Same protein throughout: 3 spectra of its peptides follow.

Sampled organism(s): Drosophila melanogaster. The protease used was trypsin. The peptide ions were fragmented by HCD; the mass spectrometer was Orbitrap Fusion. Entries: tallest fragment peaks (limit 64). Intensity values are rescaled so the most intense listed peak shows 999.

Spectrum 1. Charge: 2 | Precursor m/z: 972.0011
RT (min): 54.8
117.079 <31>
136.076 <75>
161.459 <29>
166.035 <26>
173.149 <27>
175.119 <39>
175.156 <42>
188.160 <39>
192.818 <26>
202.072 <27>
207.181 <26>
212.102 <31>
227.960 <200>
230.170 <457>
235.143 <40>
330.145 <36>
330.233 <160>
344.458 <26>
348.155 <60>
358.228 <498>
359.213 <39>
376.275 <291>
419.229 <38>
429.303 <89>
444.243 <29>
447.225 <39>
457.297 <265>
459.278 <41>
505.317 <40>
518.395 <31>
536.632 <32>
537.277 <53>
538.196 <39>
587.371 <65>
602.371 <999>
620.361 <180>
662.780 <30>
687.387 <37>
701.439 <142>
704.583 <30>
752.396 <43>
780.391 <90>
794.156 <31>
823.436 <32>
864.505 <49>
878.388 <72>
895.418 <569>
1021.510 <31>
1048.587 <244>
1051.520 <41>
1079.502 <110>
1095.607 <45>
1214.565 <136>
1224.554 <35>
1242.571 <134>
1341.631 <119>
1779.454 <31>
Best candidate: (tmt)-QVYC(cam)DPSYVPEK(tmt) (confidence 99%)
Peak assignments: y(3) 602.371, b(5) 895.418, b(1) 358.228, intact tag 230.170, y(1) 376.275, b(2) 457.297, y(7) 1048.587, b(3) 620.361, a(1) 330.233, y(4) 701.439, a(8) 1214.565, b(8) 1242.571, b(9) 1341.631, b(7) 1079.502, b(4) 780.391, a(2) 429.303, Y immonium 136.076, b(5)-NH3 878.388, int. PSY 348.155, y(5) 864.505, a(4) 752.396, y(2) 505.317, int. PSYV 447.225, int. VYC(cam)D 538.196, int. PSY-H2O 330.145, b(8)-H2O 1224.554

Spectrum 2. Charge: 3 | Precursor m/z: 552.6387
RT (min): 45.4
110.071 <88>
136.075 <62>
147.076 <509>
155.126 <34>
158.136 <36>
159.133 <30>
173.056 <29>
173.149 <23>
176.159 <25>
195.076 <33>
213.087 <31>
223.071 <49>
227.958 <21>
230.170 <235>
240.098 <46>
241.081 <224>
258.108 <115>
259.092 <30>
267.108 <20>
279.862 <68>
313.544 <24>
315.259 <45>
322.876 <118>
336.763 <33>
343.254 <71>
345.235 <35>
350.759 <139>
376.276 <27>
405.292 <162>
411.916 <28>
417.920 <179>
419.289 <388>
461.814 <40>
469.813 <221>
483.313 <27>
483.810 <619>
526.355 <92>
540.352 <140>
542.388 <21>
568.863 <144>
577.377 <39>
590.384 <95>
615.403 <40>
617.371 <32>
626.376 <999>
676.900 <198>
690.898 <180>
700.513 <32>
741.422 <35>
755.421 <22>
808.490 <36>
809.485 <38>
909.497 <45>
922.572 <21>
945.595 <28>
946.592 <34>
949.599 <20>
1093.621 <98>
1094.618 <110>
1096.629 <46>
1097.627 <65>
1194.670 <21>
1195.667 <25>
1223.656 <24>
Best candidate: (tmt)-IK(tmt)HELGDEEQ (confidence 99%)
Peak assignments: b(7)++ 626.376, b(4)++ 483.810, y(1) 147.076, b(3)++ 419.289, intact tag 230.170, b(8)++ 690.898, b(6)++ 568.863, b(5)++ 540.352, b(2)++ 350.759, y(2)-H2O 258.108, H immonium 110.071, b(1) 343.254, a(1) 315.259, b(2) 700.513, b(7)-H2O++ 617.371, y(2)-NH3 259.092, int. GD 173.056, b(9)++ 755.421, int. HE 267.108

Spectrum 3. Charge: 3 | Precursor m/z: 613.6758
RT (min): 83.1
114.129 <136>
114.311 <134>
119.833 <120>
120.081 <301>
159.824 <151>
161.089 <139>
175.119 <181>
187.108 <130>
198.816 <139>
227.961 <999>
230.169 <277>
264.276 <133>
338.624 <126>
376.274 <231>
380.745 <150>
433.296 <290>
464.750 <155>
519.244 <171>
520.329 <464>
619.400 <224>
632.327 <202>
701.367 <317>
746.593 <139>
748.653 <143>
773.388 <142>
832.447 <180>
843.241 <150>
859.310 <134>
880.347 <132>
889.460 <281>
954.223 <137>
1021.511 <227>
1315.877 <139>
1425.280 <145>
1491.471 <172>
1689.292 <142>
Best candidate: (tmt)-EC(cam)ILSGMLSVSGK(tmt) (confidence 99%)
Peak assignments: y(3) 520.329, y(2) 433.296, b(6) 889.460, intact tag 230.169, y(1) 376.274, y(4) 619.400, b(3) 632.327, b(5) 832.447, b(2) 519.244

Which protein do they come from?
Rab GDP dissociation inhibitor (Gdi, Q9VLB7).

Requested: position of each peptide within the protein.
ECILSGMLSVSGK (16-28), QVYCDPSYVPEK (279-290), IKHELGDEEQ (434-443).

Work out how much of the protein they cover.
35 of 443 residues covered (8%).